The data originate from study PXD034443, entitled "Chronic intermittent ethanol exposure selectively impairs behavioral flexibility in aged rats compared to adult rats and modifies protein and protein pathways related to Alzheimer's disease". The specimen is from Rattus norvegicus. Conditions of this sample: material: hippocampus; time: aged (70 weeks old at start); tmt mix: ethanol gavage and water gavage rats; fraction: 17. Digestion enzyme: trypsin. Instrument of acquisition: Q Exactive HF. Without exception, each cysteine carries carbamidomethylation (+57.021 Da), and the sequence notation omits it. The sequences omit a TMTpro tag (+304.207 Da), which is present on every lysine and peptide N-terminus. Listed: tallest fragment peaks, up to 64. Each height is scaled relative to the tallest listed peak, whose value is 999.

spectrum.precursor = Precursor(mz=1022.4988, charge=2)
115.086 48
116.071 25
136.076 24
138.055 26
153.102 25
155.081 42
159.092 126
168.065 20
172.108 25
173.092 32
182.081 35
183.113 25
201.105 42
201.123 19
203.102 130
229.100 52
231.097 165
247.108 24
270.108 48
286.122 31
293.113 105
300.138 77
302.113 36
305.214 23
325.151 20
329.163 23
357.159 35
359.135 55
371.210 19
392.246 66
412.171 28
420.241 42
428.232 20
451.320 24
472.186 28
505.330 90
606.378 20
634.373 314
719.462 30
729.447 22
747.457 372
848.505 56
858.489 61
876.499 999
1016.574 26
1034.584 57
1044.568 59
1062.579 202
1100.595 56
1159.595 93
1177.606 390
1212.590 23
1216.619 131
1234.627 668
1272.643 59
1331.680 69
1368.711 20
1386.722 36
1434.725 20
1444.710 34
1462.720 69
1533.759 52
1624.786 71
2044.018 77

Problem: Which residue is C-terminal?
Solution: Y (tyrosine).

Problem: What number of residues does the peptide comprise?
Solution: It has 15 residues.

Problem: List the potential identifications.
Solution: SIELEWDGPMAVTEY
Chance of being right: 99%

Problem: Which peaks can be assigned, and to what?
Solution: 876.499 [b5], 1234.627 [b8], 1177.606 [b7], 747.457 [b4], 634.373 [b3], 1062.579 [b6], 231.097 [TE internal], 1216.619 [b8-18], 203.102 [TE-28 internal], 159.092 [imm W], 293.113 [y2-18], 1159.595 [b7-18], 505.330 [b2], 300.138 [PMA internal], 1331.680 [b9], 1462.720 [b10], 392.246 [b1], 858.489 [b5-18], 1044.568 [b6-18], 1034.584 [a6], 848.505 [a5], 359.135 [WDG internal], 1533.759 [b11], 229.100 [PM internal], 270.108 [DGP internal], 201.105 [PM-28 internal], 155.081 [GP internal], 302.113 [WD internal], 182.081 [y1], 357.159 [GPMA internal], 1444.710 [b10-18], 286.122 [GPM internal], 719.462 [a4], 412.171 [y3], 183.113 [VT-18 internal], 136.076 [imm Y], 305.214 [cleaved tag], 729.447 [b4-18], 1434.725 [a10], 606.378 [a3], 201.123 [VT internal]

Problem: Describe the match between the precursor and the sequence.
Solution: The theoretical value, m/z 1022.4989, yields a relative error of -0.1 ppm.

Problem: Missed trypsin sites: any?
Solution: No missed cleavages.

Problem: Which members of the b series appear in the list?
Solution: b1, b2, b3, b4, b5, b6, b7, b8, b9, b10 and b11.